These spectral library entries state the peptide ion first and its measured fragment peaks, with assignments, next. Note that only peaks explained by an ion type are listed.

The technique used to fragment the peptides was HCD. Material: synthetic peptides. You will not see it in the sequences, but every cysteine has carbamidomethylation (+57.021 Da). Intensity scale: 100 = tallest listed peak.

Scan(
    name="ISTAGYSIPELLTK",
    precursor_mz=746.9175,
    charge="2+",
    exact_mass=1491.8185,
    peak_list={147.113: (7, "y1"), 201.123: (9, "b2"), 248.161: (25, "y2"), 284.161: (19, "b3-H2O"), 302.171: (7, "b3"), 355.198: (19, "b4-H2O"), 361.244: (11, "y3"), 373.208: (15, "b4"), 412.220: (6, "b5-H2O"), 430.230: (7, "b5"), 474.329: (5, "y4"), 575.282: (14, "b6-H2O"), 593.293: (18, "b6"), 637.854: (44, "y12-H2O++"), 646.859: (31, "y12++"), 662.314: (8, "b7-H2O"), 680.326: (10, "b7"), 690.376: (10, "y13++"), 700.424: (100, "y6"), 737.912: (29, "parent-H2O++"), 775.398: (17, "b8-H2O"), 793.410: (13, "b8"), 813.508: (23, "y7"), 900.541: (63, "y8"), 1063.603: (24, "y9"), 1120.626: (53, "y10"), 1191.664: (17, "y11"), 1245.672: (6, "b12"), 1292.715: (8, "y12")}
)
Certainty: 99%